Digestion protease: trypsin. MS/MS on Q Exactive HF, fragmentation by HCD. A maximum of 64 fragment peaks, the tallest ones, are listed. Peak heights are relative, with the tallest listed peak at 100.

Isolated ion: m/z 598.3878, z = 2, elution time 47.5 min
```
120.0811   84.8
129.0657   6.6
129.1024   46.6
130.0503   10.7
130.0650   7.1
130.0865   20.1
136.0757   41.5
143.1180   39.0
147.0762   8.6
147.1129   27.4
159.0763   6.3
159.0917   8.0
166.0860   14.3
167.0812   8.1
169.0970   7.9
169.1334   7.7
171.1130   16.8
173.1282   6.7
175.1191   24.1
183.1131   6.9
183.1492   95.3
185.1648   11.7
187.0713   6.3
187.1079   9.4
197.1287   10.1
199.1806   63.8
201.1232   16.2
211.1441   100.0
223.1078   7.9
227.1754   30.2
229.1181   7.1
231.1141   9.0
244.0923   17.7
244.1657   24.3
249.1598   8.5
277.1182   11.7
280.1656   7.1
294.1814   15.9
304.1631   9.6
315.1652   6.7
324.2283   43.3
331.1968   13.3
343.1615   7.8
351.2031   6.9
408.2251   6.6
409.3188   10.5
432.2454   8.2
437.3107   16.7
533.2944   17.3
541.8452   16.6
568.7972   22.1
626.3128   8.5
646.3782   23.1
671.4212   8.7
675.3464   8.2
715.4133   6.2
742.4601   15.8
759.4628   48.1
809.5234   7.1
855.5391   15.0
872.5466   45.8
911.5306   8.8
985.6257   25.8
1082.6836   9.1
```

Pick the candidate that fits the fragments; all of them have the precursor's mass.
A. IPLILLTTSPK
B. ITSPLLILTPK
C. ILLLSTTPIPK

A, which is IPLILLTTSPK.

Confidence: very high
Annotation: 129.1024 [y1-H2O] | 130.0865 [y1-NH3] | 147.1129 [y1] | 183.1492 [a2] | 199.1806 [int. LI-CO] | 211.1441 [b2] | 227.1754 [int. LI] | 244.1657 [y2] | 324.2283 [b3] | 331.1968 [y3] | 409.3188 [a4] | 432.2454 [y4] | 437.3107 [b4] | 533.2944 [y5] | 541.8452 [y10++] | 646.3782 [y6] | 759.4628 [y7] | 872.5466 [y8] | 985.6257 [y9] | 1082.6836 [y10]